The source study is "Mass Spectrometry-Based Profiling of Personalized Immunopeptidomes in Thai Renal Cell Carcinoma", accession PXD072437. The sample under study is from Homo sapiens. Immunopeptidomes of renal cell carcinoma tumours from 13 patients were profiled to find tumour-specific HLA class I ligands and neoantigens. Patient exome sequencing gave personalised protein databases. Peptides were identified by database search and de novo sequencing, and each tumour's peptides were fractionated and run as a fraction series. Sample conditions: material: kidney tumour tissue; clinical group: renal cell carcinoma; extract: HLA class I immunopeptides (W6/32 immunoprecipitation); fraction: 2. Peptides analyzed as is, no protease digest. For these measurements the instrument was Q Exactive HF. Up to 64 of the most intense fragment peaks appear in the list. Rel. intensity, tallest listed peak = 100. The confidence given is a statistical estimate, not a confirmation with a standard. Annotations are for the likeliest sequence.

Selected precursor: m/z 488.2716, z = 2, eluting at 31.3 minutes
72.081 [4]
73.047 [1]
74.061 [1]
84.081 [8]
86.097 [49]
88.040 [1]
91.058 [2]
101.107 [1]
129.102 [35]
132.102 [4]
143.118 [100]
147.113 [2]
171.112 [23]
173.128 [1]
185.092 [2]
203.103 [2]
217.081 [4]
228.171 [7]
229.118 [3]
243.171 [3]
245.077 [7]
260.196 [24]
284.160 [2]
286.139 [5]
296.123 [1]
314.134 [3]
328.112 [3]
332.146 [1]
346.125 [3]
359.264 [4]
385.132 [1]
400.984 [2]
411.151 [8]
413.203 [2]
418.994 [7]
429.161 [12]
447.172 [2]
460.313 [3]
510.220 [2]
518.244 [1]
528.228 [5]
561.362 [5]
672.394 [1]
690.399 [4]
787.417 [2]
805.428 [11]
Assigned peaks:
| m/z | ion |
|---|---|
| 74.061 | immonium T |
| 84.081 | immonium K-NH3 |
| 86.097 | immonium L/I |
| 88.040 | immonium D |
| 101.107 | immonium K |
| 132.102 | y1+ |
| 143.118 | a2+ |
| 171.112 | b2+ |
| 185.092 | internal TT-H2O |
| 203.103 | internal TT |
| 229.118 | internal LD |
| 243.171 | y2-NH3+ |
| 260.196 | y2+ |
| 286.139 | b3+ |
| 672.394 | y6-H2O+ |
| 690.399 | y6+ |
| 787.417 | y7-H2O+ |
| 805.428 | y7+ |
Plausible peptides:
#1 GLDDITTKL, fairly confident
Modified residues: none | Calculated mass: 974.5284 Da | Explained intensity: 65% | Cleavages seen: 4 of 8 | Protein match: G protein-activated inward rectifier potassium channel 1 (KCNJ3, P48549) | Residues whose order the peaks leave open: G1-L2, D4-T7